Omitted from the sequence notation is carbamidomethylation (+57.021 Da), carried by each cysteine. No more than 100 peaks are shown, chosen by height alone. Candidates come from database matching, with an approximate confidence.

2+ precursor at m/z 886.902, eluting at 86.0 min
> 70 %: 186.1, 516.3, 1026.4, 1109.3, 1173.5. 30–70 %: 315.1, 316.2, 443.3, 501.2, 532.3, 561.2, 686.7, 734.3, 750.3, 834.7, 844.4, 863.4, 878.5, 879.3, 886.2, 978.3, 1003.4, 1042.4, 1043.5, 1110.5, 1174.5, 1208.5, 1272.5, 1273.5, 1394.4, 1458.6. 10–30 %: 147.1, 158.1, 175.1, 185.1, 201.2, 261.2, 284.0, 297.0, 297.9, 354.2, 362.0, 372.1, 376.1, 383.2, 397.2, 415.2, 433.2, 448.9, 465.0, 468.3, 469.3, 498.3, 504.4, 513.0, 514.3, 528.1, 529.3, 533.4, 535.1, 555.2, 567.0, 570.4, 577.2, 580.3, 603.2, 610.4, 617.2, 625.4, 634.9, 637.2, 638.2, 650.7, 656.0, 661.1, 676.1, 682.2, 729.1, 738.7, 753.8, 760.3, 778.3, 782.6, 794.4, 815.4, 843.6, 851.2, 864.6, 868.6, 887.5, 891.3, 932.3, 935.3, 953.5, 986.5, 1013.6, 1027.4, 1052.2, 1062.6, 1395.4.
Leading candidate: NAEGEVMYEFAPIM(ox)R
Certainty: moderate, 75%
Runners-up: NAEGEVM(ox)YEFAPIMR (very low, 25%)
Positional isomers that this scan does not fully resolve.
Protein: Copper amine oxidase-like N-terminal domain-containing protein (HMPREF0389_01643, D6GU53) | Protein positions: 385-399 | Organism: Filifactor alocis | Precursor neutral mass: 1771.789 Da
What each peak is, taking the likeliest candidate: 1173.5 y9, 186.1 b2, 532.3 y4, 1174.5 y9 iso1, 1272.5 y10, 879.3 y7, 1458.6 y12, 315.1 b3, 1273.5 y10 iso1, 750.3 y6, 501.2 b5, 1042.4 y8, 158.1 a2 or y1-NH3, 175.1 y1, 603.2 y5, 514.3 y4-H2O, 533.4 y4 iso1, 372.1 b4, 297.0 b3-H2O, 794.4 y13++

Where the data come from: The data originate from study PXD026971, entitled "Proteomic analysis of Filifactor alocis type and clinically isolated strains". Taxonomy: Filifactor alocis. Protein digestion was performed with trypsin. Spectra were recorded on Orbitrap Fusion using HCD fragmentation. MS2 resolution: low (0.5 m/z tolerance).